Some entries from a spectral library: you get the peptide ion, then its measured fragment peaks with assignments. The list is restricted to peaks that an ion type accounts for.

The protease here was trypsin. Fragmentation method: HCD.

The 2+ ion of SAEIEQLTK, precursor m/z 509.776
pic 131.082 / 100 a_2
pic 159.077 / 52 b_2
pic 731.431 / 30 y_6
pic 618.346 / 29 y_5
pic 860.473 / 25 y_7
pic 288.120 / 19 b_3
pic 102.055 / 18 immonium E
pic 248.161 / 17 y_2
pic 147.113 / 16 y_1
pic 129.102 / 14 y_1-H2O
pic 197.129 / 13 int(LT-H2O)
pic 258.109 / 12 int(EQ)
pic 371.193 / 11 int(IEQ)
pic 361.245 / 11 y_3
pic 215.139 / 9 int(LT)
pic 842.462 / 9 y_7-H2O
pic 600.335 / 9 y_5-H2O
pic 489.302 / 9 y_4
pic 130.086 / 8 y_1-NH3
pic 201.087 / 6 int(AE)
pic 243.134 / 6 int(EI)
pic 240.098 / 6 int(EQ-H2O)
pic 472.278 / 5 y_4-NH3
pic 354.167 / 5 int(EIE-H2O)
pic 225.123 / 5 int(EI-H2O)
pic 101.071 / 4 immonium Q
pic 230.150 / 4 y_2-H2O
pic 500.236 / 4 int(EIEQ)
pic 353.181 / 3 int(IEQ-H2O)
pic 471.294 / 3 y_4-H2O
pic 173.092 / 3 int(AE-CO)
pic 270.109 / 2 b_3-H2O
pic 187.145 / 2 int(LT-CO)
pic 372.176 / 2 int(EIE)
pic 931.514 / 2 y_8
pic 343.197 / 2 int(QLT)
Certainty: 99%